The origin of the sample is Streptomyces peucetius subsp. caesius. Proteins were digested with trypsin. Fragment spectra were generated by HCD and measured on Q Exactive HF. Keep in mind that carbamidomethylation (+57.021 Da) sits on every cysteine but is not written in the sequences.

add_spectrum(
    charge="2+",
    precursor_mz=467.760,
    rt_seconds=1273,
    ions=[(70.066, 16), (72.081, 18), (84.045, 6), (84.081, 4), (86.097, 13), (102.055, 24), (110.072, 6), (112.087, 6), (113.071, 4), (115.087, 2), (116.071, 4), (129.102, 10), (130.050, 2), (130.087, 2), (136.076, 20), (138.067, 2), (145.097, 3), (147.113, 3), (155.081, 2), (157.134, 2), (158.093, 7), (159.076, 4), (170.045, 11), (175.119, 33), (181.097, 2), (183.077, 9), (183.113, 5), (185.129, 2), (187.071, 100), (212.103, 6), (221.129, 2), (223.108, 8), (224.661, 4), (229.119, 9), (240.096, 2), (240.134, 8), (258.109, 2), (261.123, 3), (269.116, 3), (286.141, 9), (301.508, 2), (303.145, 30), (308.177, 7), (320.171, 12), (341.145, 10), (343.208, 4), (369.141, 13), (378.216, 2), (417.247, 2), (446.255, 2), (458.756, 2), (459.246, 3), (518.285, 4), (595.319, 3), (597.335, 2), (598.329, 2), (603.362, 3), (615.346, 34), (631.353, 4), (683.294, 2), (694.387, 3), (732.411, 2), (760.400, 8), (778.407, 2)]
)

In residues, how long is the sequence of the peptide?
Residues: 7.

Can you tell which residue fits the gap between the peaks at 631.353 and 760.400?
The gap is 129.047, which matches glutamate (E), residue mass 129.043.

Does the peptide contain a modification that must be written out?
None.

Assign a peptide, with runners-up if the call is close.
YRPTIER
Est. probability: 95%

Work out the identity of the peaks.
imm(P) = 70.066, imm(E-H2O) = 84.045, imm(L/I) = 86.097, imm(E) = 102.055, imm(R-NH3) = 112.087, imm(Y) = 136.076, y1-NH3 = 158.093, y1 = 175.119, b2-NH3 = 303.145, y5(2+) = 308.177, b2 = 320.171, y3 = 417.247, precursor-H2O(2+) = 458.756, precursor-NH3(2+) = 459.246, y5-H2O = 597.335, a5 = 603.362, y5 = 615.346, b5 = 631.353, b6 = 760.400

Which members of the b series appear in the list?
b2, b5 and b6.